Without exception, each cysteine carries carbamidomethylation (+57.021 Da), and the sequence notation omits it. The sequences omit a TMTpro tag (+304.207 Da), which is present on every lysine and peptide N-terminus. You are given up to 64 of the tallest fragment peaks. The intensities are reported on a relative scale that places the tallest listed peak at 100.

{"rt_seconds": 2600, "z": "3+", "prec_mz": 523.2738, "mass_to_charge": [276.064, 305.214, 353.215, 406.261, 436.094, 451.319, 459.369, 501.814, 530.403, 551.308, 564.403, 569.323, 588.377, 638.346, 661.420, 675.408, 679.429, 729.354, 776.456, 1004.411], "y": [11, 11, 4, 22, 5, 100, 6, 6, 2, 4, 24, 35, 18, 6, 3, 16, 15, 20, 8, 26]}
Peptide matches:
1. TYCCDLK (prob. 0.99)
Monoisotopic mass: 1566.8031 Da | Error: -2.3 ppm | Cleavages seen: 6 of 6 | Source protein: Mitochondrial carrier homolog 2 (MTCH2, Q9Y6C9) | Residues: 294-300 | Organism: Homo sapiens | Neutral mass: 1566.800 Da
Interpreted peaks: 276.064 CD internal, 305.214 tag ion, 406.261 b1, 436.094 CCD internal, 451.319 y1, 551.308 b2-H2O, 564.403 y2, 569.323 b2, 661.420 y3-H2O, 679.429 y3, 729.354 b3, 1004.411 b5

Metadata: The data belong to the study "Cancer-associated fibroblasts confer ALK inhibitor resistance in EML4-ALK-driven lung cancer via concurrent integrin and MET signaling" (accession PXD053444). Organism: Homo sapiens. The sample: run type: fraction series; extract: whole proteome (no phospho-enrichment); tmt channels: vehicle (DMSO) or ALK inhibitor (AL1), monoculture or coculture with fibroblasts, 4 replicates each; fraction: 15. The proteins were cleaved with trypsin. The spectra were recorded on Q Exactive.